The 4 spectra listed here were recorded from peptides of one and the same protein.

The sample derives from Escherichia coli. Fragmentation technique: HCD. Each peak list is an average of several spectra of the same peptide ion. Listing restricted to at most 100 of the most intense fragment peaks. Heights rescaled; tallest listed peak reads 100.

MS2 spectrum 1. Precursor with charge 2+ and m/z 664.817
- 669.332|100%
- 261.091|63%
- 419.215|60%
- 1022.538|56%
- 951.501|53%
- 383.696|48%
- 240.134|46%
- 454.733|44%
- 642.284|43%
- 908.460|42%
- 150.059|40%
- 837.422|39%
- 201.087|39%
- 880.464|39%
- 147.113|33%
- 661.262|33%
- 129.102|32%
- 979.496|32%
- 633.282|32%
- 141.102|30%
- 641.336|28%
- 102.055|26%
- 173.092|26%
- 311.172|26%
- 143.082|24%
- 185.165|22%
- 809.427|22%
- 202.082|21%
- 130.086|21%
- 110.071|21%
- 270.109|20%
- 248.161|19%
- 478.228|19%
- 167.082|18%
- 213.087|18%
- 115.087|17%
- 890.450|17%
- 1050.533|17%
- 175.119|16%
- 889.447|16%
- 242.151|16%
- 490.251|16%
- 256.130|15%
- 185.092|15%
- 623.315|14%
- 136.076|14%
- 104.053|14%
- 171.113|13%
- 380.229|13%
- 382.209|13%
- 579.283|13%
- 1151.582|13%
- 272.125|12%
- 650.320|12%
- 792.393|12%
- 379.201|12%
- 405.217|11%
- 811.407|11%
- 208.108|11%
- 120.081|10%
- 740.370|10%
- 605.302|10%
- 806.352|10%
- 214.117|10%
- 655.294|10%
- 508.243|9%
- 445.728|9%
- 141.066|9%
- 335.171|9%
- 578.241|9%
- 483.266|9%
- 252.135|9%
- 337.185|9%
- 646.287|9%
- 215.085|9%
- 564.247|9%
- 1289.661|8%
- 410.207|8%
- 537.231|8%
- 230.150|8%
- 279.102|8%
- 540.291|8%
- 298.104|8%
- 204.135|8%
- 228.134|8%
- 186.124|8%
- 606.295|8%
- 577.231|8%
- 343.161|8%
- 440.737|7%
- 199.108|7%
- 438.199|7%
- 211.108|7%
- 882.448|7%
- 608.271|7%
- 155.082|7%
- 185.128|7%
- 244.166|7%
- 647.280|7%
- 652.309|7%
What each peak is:
150.06: y1
279.10: y2
483.27: b5
540.29: b6
669.33: b7
335.17: b7 2+
383.70: b8 2+
837.42: b9
419.22: b9 2+
908.46: b10
454.73: b10 2+
979.50: b11
490.25: b11 2+
1050.53: b12
261.09: y2-H2O
652.31: b7-NH3
410.21: b9-H2O 2+
890.45: b10-H2O
445.73: b10-H2O 2+
641.34: a7
809.43: a9
880.46: a10
951.50: a11
1022.54: a12
214.12: internal AAA
240.13: internal PAA
256.13: internal PTG
272.13: internal AAE
311.17: internal PAAA
343.16: internal AAAE
382.21: internal PAAAA
102.06: imm(E)
104.05: imm(M)
Best candidate: GRAPTGEPAAAAEM
Match confidence: 99%

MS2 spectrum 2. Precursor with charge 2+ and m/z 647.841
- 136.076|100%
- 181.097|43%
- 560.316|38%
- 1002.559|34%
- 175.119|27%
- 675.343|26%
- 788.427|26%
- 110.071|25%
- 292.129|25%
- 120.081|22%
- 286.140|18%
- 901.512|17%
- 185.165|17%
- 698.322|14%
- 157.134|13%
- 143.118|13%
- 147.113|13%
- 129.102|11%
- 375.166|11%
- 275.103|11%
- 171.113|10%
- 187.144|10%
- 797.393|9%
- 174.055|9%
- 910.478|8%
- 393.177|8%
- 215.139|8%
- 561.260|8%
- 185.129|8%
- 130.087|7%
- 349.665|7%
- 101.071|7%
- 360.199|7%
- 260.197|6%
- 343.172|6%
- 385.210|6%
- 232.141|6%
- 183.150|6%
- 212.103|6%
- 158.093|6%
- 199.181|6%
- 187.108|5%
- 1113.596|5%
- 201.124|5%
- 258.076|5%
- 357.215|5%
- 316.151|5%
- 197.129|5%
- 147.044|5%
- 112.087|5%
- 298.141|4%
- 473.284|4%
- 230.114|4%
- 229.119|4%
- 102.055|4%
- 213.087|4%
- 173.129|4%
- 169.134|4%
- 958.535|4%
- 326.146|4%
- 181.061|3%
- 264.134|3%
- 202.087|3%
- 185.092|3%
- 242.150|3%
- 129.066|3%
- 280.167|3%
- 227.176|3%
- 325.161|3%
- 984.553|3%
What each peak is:
175.12: y1
561.26: y5
698.32: y6
349.67: y6 2+
797.39: y7
910.48: y8
171.11: b2
286.14: b3
385.21: b4
158.09: y1-NH3
143.12: a2
357.22: a4
102.06: imm(E)
110.07: imm(H)
112.09: imm(R-NH3)
Best candidate: GLDVLVHGEAER
Match confidence: 99%

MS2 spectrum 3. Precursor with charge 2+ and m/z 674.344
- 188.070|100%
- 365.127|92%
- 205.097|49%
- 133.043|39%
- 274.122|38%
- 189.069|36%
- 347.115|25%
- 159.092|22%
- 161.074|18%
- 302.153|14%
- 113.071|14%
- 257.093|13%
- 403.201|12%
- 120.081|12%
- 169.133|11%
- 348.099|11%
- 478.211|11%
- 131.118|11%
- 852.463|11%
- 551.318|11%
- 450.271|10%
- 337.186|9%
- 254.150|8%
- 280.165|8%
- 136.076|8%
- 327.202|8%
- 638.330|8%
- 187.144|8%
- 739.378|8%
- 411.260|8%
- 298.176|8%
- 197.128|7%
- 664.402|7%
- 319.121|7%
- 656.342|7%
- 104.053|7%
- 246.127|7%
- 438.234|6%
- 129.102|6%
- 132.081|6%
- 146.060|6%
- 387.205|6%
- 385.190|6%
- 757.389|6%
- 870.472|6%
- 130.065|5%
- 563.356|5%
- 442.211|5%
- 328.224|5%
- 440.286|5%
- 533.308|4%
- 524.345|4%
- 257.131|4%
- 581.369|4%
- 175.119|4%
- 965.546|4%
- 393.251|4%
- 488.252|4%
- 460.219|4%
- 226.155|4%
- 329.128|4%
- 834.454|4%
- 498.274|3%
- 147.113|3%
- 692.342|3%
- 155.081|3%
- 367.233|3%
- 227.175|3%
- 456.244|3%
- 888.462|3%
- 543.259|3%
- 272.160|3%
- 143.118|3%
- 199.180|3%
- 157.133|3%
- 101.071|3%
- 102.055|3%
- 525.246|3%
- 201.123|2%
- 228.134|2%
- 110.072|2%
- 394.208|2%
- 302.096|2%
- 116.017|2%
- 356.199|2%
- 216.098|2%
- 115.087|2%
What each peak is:
205.10: y1
365.13: y2
478.21: y3
692.34: y5
888.46: y7
189.07: b2
302.15: b3
403.20: b4
460.22: b5
656.34: b7
757.39: b8
870.47: b9
347.12: y2-H2O
385.19: b4-H2O
442.21: b5-H2O
638.33: b7-H2O
739.38: b8-H2O
852.46: b9-H2O
965.55: b10-H2O
161.07: a2
254.15: internal GPV
272.16: internal LTG
280.17: internal PVT-H2O
298.18: internal PVT
328.22: internal TIL
387.21: internal ILC(+57.02)
411.26: internal PVTI
488.25: internal TILC(+57.02)
524.35: internal PVTIL
104.05: imm(M)
133.04: imm(C(cam))
159.09: imm(W)
Best candidate: GMLTGPVTILC(+57.02)W
Match confidence: 99%

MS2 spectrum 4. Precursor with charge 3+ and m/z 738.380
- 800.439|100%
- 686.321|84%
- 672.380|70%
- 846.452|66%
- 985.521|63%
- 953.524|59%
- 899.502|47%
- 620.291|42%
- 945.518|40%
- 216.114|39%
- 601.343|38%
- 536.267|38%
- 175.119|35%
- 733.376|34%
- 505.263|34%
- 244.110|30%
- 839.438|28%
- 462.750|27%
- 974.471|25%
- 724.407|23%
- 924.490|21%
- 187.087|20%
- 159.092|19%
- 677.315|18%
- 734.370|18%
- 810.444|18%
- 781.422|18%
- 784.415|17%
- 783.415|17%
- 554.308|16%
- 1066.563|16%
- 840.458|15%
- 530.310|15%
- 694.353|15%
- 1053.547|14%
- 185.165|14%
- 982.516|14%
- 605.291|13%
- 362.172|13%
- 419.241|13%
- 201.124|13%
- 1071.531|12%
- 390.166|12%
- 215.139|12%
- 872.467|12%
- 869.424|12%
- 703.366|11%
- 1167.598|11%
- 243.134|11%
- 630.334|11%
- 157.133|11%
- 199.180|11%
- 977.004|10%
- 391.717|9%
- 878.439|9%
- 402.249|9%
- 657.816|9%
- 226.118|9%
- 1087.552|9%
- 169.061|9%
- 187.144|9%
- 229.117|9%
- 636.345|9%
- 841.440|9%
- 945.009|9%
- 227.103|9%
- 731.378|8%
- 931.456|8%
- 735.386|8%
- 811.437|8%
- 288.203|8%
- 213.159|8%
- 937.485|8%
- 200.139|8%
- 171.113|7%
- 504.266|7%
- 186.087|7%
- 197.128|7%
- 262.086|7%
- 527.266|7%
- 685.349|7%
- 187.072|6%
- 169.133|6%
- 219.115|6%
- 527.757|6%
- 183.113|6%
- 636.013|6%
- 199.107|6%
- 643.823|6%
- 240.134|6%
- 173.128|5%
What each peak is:
175.12: y1
288.20: y2
402.25: y3
530.31: y4
601.34: y5
672.38: y6
800.44: y7
899.50: y8
872.47: y16 2+
985.52: y18 2+
244.11: b2
869.42: b8
982.52: b9
1053.55: b10
527.27: b10 2+
1167.60: b11
657.82: b12 2+
783.42: y7-NH3
735.39: y14-NH3 2+
953.52: y18-CH4SO 2+
977.00: y18-NH3 2+
216.11: a2
841.44: a8
159.09: imm(W)
Best candidate: GWPETRAALANM(+15.99)VQAAQNLR
Match confidence: 99%

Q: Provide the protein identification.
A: 5-methyltetrahydropteroyltriglutamate--homocysteine methyltransferase (metE, P25665).

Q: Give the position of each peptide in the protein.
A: GRAPTGEPAAAAEM (102-115), GLDVLVHGEAER (476-487), GMLTGPVTILCW (550-561), GWPETRAALANMVQAAQNLR (732-751).

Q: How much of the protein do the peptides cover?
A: Sequence coverage is 8% (58 of 753 residues).